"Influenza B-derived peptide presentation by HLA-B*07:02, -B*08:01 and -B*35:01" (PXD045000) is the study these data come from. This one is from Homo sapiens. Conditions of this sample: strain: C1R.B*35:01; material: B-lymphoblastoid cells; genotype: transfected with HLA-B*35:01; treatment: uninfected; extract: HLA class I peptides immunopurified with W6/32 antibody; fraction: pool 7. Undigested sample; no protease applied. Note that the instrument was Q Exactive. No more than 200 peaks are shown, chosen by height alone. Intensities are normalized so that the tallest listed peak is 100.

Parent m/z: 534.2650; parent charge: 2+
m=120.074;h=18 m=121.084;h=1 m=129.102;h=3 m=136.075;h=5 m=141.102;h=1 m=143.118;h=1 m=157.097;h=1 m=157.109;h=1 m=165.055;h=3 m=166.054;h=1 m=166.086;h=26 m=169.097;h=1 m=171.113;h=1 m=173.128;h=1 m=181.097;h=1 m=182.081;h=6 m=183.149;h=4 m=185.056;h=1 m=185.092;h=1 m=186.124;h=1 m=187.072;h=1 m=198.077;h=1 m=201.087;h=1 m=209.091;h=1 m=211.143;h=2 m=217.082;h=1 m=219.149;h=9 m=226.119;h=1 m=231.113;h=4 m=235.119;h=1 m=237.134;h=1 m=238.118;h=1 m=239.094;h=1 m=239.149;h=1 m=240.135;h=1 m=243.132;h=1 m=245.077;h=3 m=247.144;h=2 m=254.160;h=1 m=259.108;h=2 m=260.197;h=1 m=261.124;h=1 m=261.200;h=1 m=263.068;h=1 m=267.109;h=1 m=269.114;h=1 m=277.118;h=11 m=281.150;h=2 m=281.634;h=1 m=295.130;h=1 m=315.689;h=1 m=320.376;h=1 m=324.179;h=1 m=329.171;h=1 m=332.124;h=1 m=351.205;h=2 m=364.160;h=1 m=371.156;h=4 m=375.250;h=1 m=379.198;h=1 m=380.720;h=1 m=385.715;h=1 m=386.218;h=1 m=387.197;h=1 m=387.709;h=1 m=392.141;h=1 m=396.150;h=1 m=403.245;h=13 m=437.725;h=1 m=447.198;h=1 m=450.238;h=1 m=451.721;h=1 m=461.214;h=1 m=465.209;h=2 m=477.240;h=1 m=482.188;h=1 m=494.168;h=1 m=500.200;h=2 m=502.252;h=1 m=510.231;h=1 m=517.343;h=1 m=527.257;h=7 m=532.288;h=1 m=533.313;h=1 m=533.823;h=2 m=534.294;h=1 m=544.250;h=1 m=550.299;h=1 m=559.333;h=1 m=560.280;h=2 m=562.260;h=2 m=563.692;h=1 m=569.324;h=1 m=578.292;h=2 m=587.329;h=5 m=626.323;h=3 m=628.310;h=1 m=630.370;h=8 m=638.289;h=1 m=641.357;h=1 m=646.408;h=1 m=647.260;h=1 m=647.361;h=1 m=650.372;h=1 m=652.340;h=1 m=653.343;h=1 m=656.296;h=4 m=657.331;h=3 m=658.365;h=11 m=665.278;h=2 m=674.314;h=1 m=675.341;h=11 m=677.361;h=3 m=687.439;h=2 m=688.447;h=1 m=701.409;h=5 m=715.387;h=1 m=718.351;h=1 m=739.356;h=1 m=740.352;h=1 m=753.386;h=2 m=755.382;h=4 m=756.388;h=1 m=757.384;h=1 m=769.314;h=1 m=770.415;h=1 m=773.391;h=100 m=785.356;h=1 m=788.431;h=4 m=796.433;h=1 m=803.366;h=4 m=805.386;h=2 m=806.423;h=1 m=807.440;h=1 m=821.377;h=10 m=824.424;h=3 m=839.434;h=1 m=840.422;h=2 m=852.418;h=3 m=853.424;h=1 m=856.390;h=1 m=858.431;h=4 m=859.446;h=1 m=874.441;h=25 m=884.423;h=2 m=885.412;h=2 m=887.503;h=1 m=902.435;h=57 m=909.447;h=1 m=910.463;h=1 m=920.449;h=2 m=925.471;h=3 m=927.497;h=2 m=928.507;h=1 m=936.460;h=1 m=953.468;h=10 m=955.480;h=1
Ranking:
* FVRPSADEF (99%)
Chemical formula: C49H70N12O15
Explained intensity: 61%
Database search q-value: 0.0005
Protein: Rho GTPase-activating protein 35 (ARHGAP35, Q9NRY4)
Location: 42-50
Observed mass: 1066.515 Da
Annotation: 773.391 [b7]; 902.435 [b8]; 166.086 [y1]; 874.441 [a8]; 403.245 [b3]; 658.365 [b6]; 277.118 [y2-H2O]; 821.377 [y7]; 219.149 [a2]; 630.370 [a6]; 587.329 [b5]; 371.156 [internal PSAD]; 755.382 [b7-H2O]; 803.366 [y7-H2O]; 245.077 [internal DE]; 247.144 [b2]; 884.423 [b8-H2O]; 920.449 [y8]; 665.278 [y6]; 885.412 [b8-NH3]; 500.200 [internal PSADE]; 756.388 [b7-H2O 13C]; 217.082 [internal DE-CO]; 387.197 [b7²⁺]; 375.250 [a3]; 559.333 [a5]; 451.721 [b8²⁺]; 386.218 [b3-NH3]; 295.130 [y2]; 187.072 [internal AD]; 185.092 [internal PS]; 254.160 [internal RP]; 157.097 [internal PS-CO]; 569.324 [b5-H2O]; 647.260 [y6-H2O]; 392.141 [y3-H2O]